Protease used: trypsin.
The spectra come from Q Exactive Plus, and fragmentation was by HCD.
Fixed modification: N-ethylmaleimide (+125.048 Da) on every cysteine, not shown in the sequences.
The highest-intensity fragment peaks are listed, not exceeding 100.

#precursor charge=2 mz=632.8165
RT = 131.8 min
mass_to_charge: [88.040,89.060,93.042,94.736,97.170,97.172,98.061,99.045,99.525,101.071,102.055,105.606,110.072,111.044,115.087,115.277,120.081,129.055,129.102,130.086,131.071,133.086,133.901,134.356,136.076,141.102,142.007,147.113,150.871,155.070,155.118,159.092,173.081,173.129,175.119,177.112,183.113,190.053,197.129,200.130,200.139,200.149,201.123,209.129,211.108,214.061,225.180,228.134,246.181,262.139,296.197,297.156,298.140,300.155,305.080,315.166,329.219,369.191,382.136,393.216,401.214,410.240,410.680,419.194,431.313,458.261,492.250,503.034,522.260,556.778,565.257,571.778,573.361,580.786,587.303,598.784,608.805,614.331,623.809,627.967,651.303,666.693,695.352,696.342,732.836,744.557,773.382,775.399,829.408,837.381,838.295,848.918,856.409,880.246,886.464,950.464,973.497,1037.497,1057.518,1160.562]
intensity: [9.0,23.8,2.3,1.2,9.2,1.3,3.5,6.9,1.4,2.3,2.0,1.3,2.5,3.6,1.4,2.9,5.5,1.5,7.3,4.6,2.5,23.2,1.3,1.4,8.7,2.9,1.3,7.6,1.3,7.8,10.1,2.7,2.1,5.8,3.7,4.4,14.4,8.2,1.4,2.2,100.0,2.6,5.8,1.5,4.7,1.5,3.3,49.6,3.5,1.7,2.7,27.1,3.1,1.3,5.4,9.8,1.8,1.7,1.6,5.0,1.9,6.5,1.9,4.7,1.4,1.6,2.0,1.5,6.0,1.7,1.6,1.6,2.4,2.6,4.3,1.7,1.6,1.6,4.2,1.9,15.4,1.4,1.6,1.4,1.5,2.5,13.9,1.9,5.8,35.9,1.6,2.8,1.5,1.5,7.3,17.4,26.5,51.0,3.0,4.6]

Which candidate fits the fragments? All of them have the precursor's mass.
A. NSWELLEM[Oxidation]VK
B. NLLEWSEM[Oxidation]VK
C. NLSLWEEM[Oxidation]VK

Choice C, NLSLWEEM[Oxidation]VK.

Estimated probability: 0.99
Fragment annotation: 200.14 (a(2)); 1037.50 (y(8)); 228.13 (b(2)); 837.38 (y(6)); 297.16 (b(3)-H2O); 973.50 (y(8)-CH4SO); 950.46 (y(7)); 651.30 (y(5)); 183.11 (int(LS-H2O)); 773.38 (y(6)-CH4SO); 315.17 (b(3)); 147.11 (y(1)); 886.46 (y(7)-CH4SO); 129.10 (y(1)-H2O); 410.24 (b(4)-H2O); 522.26 (y(4)); 201.12 (int(LS)); 173.13 (int(LS-CO)); 393.22 (y(3)); 211.11 (b(2)-NH3); 419.19 (y(6)++); 130.09 (y(1)-NH3); 587.30 (y(5)-CH4SO); 623.81 (precursor-H2O++); 246.18 (y(2)); 298.14 (b(3)-NH3); 159.09 (Imm-W); 102.06 (Imm-E); 410.68 (y(6)-NH3++); 329.22 (y(3)-CH4SO); 614.33 (b(5)); 458.26 (y(4)-CH4SO)